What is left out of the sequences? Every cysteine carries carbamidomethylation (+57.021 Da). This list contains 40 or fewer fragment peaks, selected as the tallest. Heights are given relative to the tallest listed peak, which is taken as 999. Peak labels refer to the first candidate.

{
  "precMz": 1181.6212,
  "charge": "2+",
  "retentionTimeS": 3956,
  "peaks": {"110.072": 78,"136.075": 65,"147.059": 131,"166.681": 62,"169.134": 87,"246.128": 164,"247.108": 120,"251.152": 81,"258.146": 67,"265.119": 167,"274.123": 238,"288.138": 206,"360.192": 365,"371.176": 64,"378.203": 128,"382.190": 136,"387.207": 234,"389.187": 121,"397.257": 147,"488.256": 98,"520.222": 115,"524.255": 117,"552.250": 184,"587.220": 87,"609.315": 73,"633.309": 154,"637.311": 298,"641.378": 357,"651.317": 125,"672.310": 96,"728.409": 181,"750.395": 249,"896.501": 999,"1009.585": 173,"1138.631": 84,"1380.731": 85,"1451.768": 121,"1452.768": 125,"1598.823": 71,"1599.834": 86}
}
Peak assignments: 110.072: immonium H, 136.075: immonium Y, 251.152: internal HI, 382.190: internal PFH, 397.257: y3+, 524.255: a4+, 552.250: b4+, 633.309: b5-H2O+, 637.311: internal PASPFH, 641.378: y5+, 651.317: b5+, 728.409: y6+, 896.501: y8+, 1009.585: y9+, 1138.631: y10+, 1380.731: y12+, 1451.768: y13+, 1452.768: y13+ M+1, 1598.823: y14+, 1599.834: y14+ M+1
Plausible peptides:
  [+43.0058]-YTIMVLFANQEIPASPFHIK | secure
PTMs: carbamylation on the N-terminus | Molecular formula: C111H168N26O29S | Theoretical neutral mass: 2361.2191 Da | Error: +3.7 ppm | Intensity explained: 56% | Bond coverage: 11 of 19 | Protein: Filamin-C (FLNC, Q14315)

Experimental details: Sample: Homo sapiens. Sample details: clinical group: histologically normal; time: adult; material: heart; extract: SDS-PAGE gel protein fractionation; method: gel fractionation, LTQ Orbitrap Velos; fraction: 01. The digest was prepared with trypsin. How were the ions fragmented? By HCD.